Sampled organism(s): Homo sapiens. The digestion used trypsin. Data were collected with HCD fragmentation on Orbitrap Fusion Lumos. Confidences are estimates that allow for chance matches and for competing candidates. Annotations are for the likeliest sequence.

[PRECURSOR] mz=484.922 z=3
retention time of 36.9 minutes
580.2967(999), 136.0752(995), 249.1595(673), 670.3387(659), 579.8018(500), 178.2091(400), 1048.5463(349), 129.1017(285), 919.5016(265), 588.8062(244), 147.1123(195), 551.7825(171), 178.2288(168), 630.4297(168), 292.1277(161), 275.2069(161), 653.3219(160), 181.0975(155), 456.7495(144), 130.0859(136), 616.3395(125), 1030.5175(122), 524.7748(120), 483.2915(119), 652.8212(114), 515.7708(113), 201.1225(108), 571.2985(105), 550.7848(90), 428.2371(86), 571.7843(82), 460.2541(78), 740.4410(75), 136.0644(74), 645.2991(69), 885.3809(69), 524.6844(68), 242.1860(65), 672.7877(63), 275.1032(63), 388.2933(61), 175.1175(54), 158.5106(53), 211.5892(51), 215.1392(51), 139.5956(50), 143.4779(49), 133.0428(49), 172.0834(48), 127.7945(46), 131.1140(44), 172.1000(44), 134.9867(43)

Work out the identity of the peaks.
y1-H2O (129.1017), y1-NH3 (130.0859), Imm-C(cam) (133.0428), Imm-Y (136.0752), y1 (147.1123), internal LK (242.1860), a2 (249.1595), y2 (275.2069), internal YQ (292.1277), y3 (388.2933), y6++ (460.2541), y7-H2O++ (515.7708), y7++ (524.7748), y8-H2O++ (579.8018), y8-NH3++ (580.2967), y8++ (588.8062), y4 (630.4297), internal C(cam)EK(gg)L (645.2991), y9++ (670.3387), y6 (919.5016), y7 (1048.5463)

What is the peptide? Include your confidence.
LYQEC(cam)EK(gg)LKK
Confidence: 0.99

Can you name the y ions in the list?
y1, y2, y3, y4, y6, y7, y8 and y9.

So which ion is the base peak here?
m/z 580.2967 is assigned as y8-NH3++, that is, the last 8 residues (QECEKLKK), charge 2+ after loss of ammonia.

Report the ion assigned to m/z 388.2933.
The ion observed at m/z 388.2933 is y3. It represents the last 3 residues (LKK), charge 1+.